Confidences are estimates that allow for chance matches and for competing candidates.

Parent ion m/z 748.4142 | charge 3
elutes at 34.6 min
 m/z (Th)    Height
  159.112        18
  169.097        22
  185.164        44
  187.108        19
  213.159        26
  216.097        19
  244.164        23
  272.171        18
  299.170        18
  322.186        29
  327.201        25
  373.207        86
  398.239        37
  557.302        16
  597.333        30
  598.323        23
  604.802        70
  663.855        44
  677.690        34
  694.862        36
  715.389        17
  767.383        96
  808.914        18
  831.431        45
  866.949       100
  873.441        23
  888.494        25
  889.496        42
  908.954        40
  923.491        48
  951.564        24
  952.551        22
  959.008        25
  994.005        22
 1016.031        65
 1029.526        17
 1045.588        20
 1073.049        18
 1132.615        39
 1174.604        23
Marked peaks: 322.186 [y_2+ +FR], 604.802 [y_11++], 767.383 [y_14++ +PID], 831.431 [y_15++ +K], 866.949 [y_16++ +A], 923.491 [y_17++ +L], 959.008 [y_18++ +A], 1016.031 [y_19++ +N], 677.690 [y_19+++], 715.389 [y_20+++ +I], 213.159 [b_2+ +VI], 327.201 [b_3+ +N], 398.239 [b_4+ +A], 185.164 [a_2+], 299.170 [int INA]
Peptide call: VINALAKPIDGRGEISASEFR (confidence 0.90)
Mods: none | Error: +6.1 ppm | Precursor neutral mass: 2242.221 Da | Stretches of unproven order: P8-D10, G11-E19, F20-R21

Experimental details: Source organism: Nicotiana benthamiana. Experimental condition: material: leaf; treatment: AZD-8055 (TOR inhibitor); dose: 10 µM. The proteins underwent trypsin digestion. The instrument in this experiment was Q Exactive; ions were fragmented by HCD.